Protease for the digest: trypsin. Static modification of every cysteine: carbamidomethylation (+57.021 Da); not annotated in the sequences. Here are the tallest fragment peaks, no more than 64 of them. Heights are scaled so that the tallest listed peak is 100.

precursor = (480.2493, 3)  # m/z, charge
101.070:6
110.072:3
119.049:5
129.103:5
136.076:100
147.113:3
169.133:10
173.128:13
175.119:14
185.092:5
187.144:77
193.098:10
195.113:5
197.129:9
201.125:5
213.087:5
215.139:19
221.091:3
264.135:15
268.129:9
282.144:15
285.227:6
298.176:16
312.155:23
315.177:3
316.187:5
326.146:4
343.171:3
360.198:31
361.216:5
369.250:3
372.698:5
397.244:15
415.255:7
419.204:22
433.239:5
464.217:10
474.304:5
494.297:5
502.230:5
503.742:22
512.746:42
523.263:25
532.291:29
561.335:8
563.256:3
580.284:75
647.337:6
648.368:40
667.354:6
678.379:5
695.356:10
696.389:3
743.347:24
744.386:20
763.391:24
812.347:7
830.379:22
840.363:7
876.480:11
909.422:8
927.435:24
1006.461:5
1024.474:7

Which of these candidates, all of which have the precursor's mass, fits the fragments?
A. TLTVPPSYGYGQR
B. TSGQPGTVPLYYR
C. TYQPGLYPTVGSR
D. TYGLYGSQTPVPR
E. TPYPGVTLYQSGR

It is A, TLTVPPSYGYGQR.

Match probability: 0.99
Assignments: 136.076 is immonium Y, 187.144 is a2, 580.284 is y5, 512.746 is y9++, 360.198 is y3, 523.263 is y4, 927.435 is y8, 743.347 is y6, 830.379 is y7, 503.742 is y9-H2O++, 215.139 is b2, 298.176 is b3-H2O, 397.244 is b4-H2O, 264.135 is int PPS-H2O, 282.144 is int PPS, 175.119 is y1, 173.128 is int TV-CO, 464.217 is y8++, 193.098 is int YG-CO, 197.129 is b2-H2O, 909.422 is y8-H2O, 415.255 is b4, 101.070 is immonium Q, 494.297 is b5-H2O, 316.187 is b3, 502.230 is int PPSYG, 185.092 is int PS, 195.113 is int PP, 201.125 is int TV, 678.379 is b7-H2O, 696.389 is b7, 221.091 is int YG, 563.256 is y5-NH3, 343.171 is y3-NH3